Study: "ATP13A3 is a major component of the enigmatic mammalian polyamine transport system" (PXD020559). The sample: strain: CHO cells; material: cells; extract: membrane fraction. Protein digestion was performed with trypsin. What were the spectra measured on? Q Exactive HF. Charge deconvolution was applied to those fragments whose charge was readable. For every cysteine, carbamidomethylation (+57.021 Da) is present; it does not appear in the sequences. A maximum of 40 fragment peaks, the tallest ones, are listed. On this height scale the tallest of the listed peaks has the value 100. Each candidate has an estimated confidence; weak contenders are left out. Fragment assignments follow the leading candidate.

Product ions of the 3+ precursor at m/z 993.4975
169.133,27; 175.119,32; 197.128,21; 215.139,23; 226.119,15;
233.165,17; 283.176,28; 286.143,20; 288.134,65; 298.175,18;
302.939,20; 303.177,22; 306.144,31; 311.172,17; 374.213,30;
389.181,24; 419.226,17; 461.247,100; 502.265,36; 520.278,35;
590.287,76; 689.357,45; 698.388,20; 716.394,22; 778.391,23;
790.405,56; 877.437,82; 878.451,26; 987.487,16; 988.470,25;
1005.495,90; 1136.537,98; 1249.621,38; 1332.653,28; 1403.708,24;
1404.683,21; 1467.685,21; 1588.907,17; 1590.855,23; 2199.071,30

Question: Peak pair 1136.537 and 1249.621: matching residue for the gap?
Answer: Observed difference: 113.084. Matching residue: leucine or isoleucine (L/I). Residue mass: 113.084.

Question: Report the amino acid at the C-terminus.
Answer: That is arginine (R).

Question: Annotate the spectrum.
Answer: 175.119 (y1); 303.177 (y2); 374.213 (y3); 461.247 (y4); 590.287 (y5); 689.357 (y6); 790.405 (y7); 877.437 (y8); 1005.495 (y9); 1136.537 (y10); 1249.621 (y11); 1467.685 (y13); 306.144 (b3); 419.226 (b4); 520.278 (b5); 716.394 (b7); 988.470 (y9-NH3); 1332.653 (y12-CH4SO); 288.134 (b3-H2O); 502.265 (b5-H2O); 698.388 (b7-H2O); 987.487 (parent-H2O³⁺); 169.133 (internal PV-CO); 197.128 (internal PV); 215.139 (internal IT); 298.175 (internal TPV); 311.172 (internal VPGG)

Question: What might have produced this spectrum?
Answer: ASFITPVPGGVGPMTVAM(ox)LMQSTVESAQR
ID confidence: 95%

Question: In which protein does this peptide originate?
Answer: C-1-tetrahydrofolate synthase, cytoplasmic (H671_5g14786, A0A061HZ51), residues 265 to 293 (not unique: other genes encoding it, 2).